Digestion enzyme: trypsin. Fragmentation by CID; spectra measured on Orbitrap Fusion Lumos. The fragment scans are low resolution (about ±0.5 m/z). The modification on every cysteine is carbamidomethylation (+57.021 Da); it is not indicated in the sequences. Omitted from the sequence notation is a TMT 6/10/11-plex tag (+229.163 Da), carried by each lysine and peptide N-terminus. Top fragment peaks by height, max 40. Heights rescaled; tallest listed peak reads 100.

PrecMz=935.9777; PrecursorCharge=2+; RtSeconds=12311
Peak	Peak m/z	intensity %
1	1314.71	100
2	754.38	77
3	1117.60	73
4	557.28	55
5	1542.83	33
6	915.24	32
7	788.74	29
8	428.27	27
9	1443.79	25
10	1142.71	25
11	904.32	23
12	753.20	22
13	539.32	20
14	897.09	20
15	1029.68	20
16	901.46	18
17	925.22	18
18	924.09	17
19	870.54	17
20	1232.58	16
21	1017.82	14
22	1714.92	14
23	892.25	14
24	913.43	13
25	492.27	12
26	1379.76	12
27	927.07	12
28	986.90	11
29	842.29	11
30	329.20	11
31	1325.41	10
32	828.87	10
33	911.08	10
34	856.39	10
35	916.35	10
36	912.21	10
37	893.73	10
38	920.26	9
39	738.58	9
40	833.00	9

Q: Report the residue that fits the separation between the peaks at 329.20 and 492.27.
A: gap=163.07; residue=tyrosine (Y); residue mass=163.06

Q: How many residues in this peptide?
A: Number of residues: 14.

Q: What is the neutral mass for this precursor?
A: In daltons, 1869.941, from (m/z − 1.00728) × 2.

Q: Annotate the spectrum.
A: 329.20 b1, 428.27 y4, 492.27 b2, 539.32 y5-H2O, 557.28 y5, 754.38 b4, 901.46 b5, 927.07 precursor-H2O^2, 1029.68 b6, 1117.60 y10, 1142.71 b7, 1232.58 y11, 1314.71 b9, 1379.76 y12, 1443.79 b10, 1542.83 y13

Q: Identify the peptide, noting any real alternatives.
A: VYFDFQIGDEPVGR
Match confidence: confident

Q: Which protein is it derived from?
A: Peptidyl-prolyl cis-trans isomerase B (Ppib, P24368), residues 46 to 59.

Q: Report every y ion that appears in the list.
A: y4, y5, y10, y11, y12 and y13.

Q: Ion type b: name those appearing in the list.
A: b1, b2, b4, b5, b6, b7, b9 and b10.

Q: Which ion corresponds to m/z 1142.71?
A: mz=1142.71; ion=b7; description=the first 7 residues (VYFDFQI), charge 1+